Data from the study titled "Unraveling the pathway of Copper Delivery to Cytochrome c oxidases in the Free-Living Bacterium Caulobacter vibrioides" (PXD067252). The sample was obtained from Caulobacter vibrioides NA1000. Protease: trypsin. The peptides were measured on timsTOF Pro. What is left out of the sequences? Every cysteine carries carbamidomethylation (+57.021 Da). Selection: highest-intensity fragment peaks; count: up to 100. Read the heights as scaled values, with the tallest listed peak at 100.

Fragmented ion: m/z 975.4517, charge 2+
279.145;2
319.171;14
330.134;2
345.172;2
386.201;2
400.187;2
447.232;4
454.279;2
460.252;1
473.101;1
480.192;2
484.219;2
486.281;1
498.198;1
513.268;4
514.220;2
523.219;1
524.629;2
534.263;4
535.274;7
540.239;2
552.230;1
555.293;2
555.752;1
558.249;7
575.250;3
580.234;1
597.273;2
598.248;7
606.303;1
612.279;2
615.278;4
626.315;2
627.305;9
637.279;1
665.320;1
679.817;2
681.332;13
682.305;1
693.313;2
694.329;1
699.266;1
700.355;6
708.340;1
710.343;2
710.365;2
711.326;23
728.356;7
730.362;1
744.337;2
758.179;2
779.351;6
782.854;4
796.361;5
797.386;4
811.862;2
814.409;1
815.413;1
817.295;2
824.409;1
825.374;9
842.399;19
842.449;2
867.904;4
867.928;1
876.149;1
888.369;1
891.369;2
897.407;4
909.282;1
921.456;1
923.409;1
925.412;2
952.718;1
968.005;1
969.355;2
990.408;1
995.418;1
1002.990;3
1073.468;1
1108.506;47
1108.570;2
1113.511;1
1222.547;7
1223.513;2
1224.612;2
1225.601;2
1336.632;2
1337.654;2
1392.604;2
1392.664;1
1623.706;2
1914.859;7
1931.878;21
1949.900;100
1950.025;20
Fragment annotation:
* 319.171 = y(3)
* 386.201 = b(4)
* 447.232 = y(4)
* 534.263 = y(5)
* 540.239 = b(6)-H2O
* 558.249 = b(6)
* 575.250 = int. PNTDF
* 597.273 = b(7)-H2O
* 598.248 = b(7)-NH3
* 615.278 = b(7)
* 681.332 = y(6)
* 710.343 = b(8)-H2O
* 711.326 = b(8)-NH3
* 728.356 = b(8)
* 782.854 = y(15) 2+
* 796.361 = y(7)
* 814.409 = a(9)
* 825.374 = b(9)-NH3
* 842.399 = b(9)
* 867.904 = y(17) 2+
* 897.407 = y(8)
* 921.456 = b(10)-H2O
* 1108.506 = y(10)
* 1222.547 = y(11)
* 1392.664 = y(13)
* 1949.900 = prec
Hits: {"TNIGGDGLNPNTDFSQGSR": "99%"}
Molecular formula: C79H124N26O32; Error: +0.7 ppm; Explained intensity: 62%; Bonds covered: 12 of 18; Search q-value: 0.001; Species: Caulobacter vibrioides; Measured neutral mass: 1948.889 Da; Peptide ends: one end was not made by the enzyme